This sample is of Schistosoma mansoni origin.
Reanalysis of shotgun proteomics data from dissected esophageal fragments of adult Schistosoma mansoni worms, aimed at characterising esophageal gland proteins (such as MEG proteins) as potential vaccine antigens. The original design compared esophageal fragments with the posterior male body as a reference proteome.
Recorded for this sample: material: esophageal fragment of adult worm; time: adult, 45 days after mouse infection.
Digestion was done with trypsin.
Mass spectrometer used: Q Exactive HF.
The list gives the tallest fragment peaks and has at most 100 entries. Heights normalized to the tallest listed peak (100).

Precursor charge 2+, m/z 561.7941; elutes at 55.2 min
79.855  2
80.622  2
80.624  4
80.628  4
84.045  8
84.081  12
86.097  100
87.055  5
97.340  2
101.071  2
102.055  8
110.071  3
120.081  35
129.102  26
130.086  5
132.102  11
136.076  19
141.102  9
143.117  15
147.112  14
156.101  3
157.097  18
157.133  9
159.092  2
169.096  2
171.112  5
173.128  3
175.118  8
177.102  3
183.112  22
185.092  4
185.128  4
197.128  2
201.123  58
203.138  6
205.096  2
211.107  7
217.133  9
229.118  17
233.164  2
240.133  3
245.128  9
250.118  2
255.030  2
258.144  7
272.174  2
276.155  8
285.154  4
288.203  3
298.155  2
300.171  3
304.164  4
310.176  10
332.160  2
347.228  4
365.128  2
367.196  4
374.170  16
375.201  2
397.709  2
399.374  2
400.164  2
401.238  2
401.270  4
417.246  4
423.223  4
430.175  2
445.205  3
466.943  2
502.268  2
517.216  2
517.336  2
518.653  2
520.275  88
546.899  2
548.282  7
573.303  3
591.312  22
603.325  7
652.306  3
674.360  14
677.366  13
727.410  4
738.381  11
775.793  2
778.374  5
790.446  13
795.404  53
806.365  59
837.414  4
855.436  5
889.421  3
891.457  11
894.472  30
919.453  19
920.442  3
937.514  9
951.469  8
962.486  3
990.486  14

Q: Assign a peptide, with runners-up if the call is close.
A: EVVGFAPFEK (prob. 99%)

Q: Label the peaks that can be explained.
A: imm E-H2O = 84.045; imm K-NH3 = 84.081; a1 = 102.055; imm F = 120.081; y1-H2O = 129.102; y1-NH3 = 130.086; y1 = 147.112; a2 = 201.123; b2-H2O = 211.107; b2 = 229.118; y2-H2O = 258.144; y2 = 276.155; int VGF = 304.164; b3-H2O = 310.176; b4-H2O = 367.196; int PFE = 374.170; int VGFA = 375.201; y3 = 423.223; int APFE = 445.205; y4-H2O = 502.268; y4 = 520.275; y5-H2O = 573.303; y5 = 591.312; y6 = 738.381; y7-NH3 = 778.374; y7 = 795.404; y8 = 894.472

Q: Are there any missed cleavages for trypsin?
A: No site was missed.

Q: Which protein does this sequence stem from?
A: Large ribosomal subunit protein eL36 (Q15ET2), residues 48 to 57.

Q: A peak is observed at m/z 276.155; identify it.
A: At m/z 276.155 the ion is y2, which denotes the last 2 residues (EK), charge 1+.

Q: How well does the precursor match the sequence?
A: Calculation gives m/z 561.7951, hence an error of -1.8 ppm.